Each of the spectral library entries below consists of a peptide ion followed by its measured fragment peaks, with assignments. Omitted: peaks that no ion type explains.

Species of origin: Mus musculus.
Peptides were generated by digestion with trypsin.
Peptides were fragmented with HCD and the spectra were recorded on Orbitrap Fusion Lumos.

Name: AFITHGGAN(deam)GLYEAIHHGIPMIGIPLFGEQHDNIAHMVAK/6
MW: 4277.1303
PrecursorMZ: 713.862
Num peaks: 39
120.080 14 imm(F)
136.075 6 imm(Y)
183.149 18 internal IP-28
191.117 15 a2
201.105 6 b2-18
211.143 12 internal IP
218.149 6 y2
219.112 8 b2
229.100 11 internal PM
317.221 7 y3
448.255 6 y4
512.289 6 internal PMIGI
602.970 48 y16^3
616.628 6 b18^3
616.963 9 b18^3 isotope
632.326 7 y11^2
654.330 26 b19^3
656.349 8 y6
686.686 7 b20^3
725.348 18 y13^2
725.847 19 y13^2 isotope
730.362 14 b21^3
755.380 7 b8
787.052 13 b23^3
787.392 21 b23^3 isotope
798.881 48 y14^2
855.422 15 y15^2
895.445 7 y16-17^2
903.950 100 y16^2
910.423 6 b10-17
924.440 16 b18^2
927.435 7 b10
972.472 5 b19-17^2
980.984 61 b19^2
989.008 6 y18^2
1040.513 9 b11
1095.021 16 b21^2
1135.569 5 y10
1180.068 17 b23^2
Assignment confidence: high, 95%

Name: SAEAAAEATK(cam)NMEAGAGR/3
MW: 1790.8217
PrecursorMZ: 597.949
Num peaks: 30
131.081 85 a2
143.081 17 internal AA
155.082 11 internal AT-18
159.076 71 b2
173.092 27 internal AT
175.119 25 y1
201.087 45 internal AE
272.125 36 y6-17^2
288.120 37 b3
343.163 16 internal AEAA
359.158 17 b4
360.201 26 y4
431.237 51 y5
495.744 21 y9^2
546.266 27 y10^2
560.280 42 y6
581.788 38 y11^2
637.303 24 y12-18^2
646.313 28 y12^2
681.826 36 y13^2
691.321 52 y7
717.345 38 y14^2
752.864 28 y15^2
788.344 13 y8-17
805.362 100 y8
817.382 16 y16^2
990.478 48 y9
1091.521 49 y10
1162.557 40 y11
1291.612 16 y12
Assignment confidence: high, 90%